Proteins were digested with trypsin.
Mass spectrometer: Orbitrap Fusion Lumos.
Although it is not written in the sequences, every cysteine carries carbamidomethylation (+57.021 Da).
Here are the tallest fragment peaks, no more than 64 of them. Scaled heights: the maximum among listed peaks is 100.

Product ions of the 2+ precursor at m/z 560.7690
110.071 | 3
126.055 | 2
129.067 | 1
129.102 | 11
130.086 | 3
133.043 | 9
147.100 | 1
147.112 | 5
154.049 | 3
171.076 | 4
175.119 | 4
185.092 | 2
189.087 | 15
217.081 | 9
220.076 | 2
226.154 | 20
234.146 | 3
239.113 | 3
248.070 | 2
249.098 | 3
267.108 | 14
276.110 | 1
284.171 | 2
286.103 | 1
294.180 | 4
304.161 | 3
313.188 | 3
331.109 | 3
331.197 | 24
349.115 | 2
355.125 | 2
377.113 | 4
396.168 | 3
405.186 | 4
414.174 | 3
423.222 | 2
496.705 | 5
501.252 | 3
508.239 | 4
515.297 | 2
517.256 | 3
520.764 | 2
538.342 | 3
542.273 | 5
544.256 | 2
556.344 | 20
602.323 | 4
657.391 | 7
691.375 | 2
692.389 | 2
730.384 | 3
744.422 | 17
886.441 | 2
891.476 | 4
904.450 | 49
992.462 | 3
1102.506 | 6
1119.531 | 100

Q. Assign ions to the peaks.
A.
y1 +K 147.11
y2 +S 234.15
y3 +P 331.20
y5 +PK 556.34
y6 +T 657.39
y7 +S 744.42
y8 +C 904.45
y9^2 +E 517.26
b2 +SE 217.08
b3 +C 377.11
y1-H2O 129.10
y1-NH3 130.09
y3-H2O 313.19
y8-H2O 886.44
a2 189.09
a3 349.12
internal PS 185.09
internal CS-CO 220.08
internal PK 226.15
internal CS 248.07
imm. C(cam) 133.04

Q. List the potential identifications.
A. SECSTPKPSK - 0.99

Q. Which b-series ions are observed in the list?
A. b2 and b3.